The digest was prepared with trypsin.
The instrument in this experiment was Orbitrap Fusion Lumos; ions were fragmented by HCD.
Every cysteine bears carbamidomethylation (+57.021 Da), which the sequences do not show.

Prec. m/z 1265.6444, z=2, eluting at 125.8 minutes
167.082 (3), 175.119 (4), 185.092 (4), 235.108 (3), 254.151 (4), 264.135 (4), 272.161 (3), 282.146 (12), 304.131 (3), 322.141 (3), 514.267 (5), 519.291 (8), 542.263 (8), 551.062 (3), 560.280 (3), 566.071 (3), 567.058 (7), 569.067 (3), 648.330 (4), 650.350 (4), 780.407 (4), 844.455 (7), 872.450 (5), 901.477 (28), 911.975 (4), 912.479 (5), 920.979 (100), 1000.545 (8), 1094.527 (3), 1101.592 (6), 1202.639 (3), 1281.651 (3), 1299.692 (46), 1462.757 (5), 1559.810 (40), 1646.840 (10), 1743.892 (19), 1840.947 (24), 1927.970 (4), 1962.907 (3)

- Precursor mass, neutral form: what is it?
  The calculation (m/z − 1.00728) × 2 returns 2529.274 Da.

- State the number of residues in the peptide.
  25 amino acid residues.

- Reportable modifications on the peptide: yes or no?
  None.

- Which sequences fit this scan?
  {"LASFSPSPPSPYPTTVGPVESSGLR": "99%"}

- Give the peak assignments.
  167.082 -> int SP-H2O, 175.119 -> y1, 185.092 -> int SP, 235.108 -> int SF, 254.151 -> b3-H2O, 264.135 -> int PSP-H2O, 272.161 -> b3, 282.146 -> int PSP, 304.131 -> int SFS-H2O, 322.141 -> int SFS, 519.291 -> y5, 542.263 -> int PPSPY, 648.330 -> y6, 650.350 -> y13++, 780.407 -> y15++, 844.455 -> y8, 872.450 -> y17++, 901.477 -> y9, 911.975 -> y18-H2O++, 912.479 -> y18-H2O++ isotope, 920.979 -> y18++, 1000.545 -> y10, 1101.592 -> y11, 1202.639 -> y12, 1299.692 -> y13, 1462.757 -> y14, 1559.810 -> y15, 1646.840 -> y16, 1743.892 -> y17, 1840.947 -> y18, 1927.970 -> y19

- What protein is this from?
  Transmembrane protein 209 (TMEM209, Q96SK2), residues 192 to 216.